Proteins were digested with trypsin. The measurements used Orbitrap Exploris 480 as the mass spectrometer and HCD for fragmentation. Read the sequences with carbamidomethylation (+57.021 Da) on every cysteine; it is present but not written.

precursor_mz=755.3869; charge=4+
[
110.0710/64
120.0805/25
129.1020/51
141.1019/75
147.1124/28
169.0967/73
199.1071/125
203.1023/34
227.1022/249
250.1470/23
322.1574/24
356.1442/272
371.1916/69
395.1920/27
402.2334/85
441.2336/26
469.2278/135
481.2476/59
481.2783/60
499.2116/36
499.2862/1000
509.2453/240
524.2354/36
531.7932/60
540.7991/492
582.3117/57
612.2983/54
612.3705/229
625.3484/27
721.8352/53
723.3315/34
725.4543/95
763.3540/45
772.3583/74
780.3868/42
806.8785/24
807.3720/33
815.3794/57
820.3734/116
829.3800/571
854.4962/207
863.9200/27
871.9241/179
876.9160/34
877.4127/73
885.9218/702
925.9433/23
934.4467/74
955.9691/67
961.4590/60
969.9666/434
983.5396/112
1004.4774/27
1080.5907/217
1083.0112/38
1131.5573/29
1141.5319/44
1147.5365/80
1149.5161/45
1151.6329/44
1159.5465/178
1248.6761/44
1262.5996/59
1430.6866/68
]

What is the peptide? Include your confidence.
GGVTGHPESLSHPGETNLPAPEEIIPPGTK
Estimated confidence: very strong, 99%

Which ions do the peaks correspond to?
110.07 = immonium H, 129.10 = y1-H2O, 141.10 = int PA-CO, 147.11 = y1, 169.10 = int PA, 199.11 = int PE-CO, 227.10 = int PE, 250.15 = y5^2, 356.14 = int PEE, 395.19 = int PAPE, 402.23 = y4, 469.23 = int PEEI, 481.25 = a6, 481.28 = y5-H2O, 499.21 = int PGETN, 499.29 = y5, 509.25 = b6, 524.24 = int PAPEE, 531.79 = y10-H2O^2, 540.80 = y10^2, 582.31 = int PEEII, 612.30 = int PGETNL, 612.37 = y6, 721.84 = b15^2, 725.45 = y7, 763.35 = b16-H2O^2, 772.36 = b16^2, 820.37 = b17-H2O^2, 829.38 = b17^2, 854.50 = y8, 876.92 = b18-H2O^2, 877.41 = b18-NH3^2, 885.92 = b18^2, 925.94 = b19-NH3^2, 934.45 = b19^2, 961.46 = b20-NH3^2, 969.97 = b20^2, 983.54 = y9, 1004.48 = b11-H2O, 1080.59 = y10, 1083.01 = b22^2, 1131.56 = a12, 1141.53 = b12-H2O, 1147.54 = b23^2, 1151.63 = y11, 1159.55 = b12, 1248.68 = y12

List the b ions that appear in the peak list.
b6, b12, b15, b16, b17, b18, b19, b20, b22 and b23.

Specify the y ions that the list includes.
y1, y4, y5, y6, y7, y8, y9, y10, y11 and y12.

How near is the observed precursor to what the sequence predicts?
Error in ppm: +3.0 (calculated m/z 755.3846).